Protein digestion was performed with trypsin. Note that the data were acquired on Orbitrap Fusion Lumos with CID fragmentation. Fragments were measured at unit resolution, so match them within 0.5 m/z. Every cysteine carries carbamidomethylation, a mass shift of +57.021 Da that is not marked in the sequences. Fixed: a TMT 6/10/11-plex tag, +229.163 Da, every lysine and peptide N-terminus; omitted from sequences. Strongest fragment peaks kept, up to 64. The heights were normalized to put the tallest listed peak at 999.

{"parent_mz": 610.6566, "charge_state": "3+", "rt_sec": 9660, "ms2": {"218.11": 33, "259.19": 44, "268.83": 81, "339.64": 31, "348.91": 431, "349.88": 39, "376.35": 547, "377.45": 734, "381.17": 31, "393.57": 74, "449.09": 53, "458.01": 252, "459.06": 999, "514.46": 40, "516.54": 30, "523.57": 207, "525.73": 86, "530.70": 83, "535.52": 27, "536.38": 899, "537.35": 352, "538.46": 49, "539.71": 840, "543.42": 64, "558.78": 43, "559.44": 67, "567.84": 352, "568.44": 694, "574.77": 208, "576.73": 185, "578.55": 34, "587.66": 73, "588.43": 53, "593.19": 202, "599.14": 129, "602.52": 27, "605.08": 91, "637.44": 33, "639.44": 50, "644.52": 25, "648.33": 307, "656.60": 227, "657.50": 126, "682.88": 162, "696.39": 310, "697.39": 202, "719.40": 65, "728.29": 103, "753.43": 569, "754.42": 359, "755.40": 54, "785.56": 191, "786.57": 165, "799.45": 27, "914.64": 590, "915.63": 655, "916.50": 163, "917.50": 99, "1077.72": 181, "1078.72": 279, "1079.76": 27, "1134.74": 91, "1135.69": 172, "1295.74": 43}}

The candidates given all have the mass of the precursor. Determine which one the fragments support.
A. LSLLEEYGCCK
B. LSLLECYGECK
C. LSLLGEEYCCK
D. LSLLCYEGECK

Candidate A.

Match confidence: 0.99
Peak annotations:
  376.35 y1
  536.38 y2
  268.83 y2(2+)
  696.39 y3
  348.91 y3(2+)
  753.43 y4
  377.45 y4(2+)
  459.06 y5(2+)
  523.57 y6(2+)
  644.52 y8(2+)
  543.42 b3
  656.60 b4
  785.56 b5
  393.57 b5(2+)
  914.64 b6
  458.01 b6(2+)
  1077.72 b7
  539.71 b7(2+)
  1134.74 b8
  567.84 b8(2+)
  648.33 b9(2+)
  728.29 b10(2+)
  514.46 y6-H2O(2+)
  558.78 b8-H2O(2+)
  605.08 prec-H2O(3+)
  537.35 y2 isotope
  657.50 b4 isotope
  754.42 y4 isotope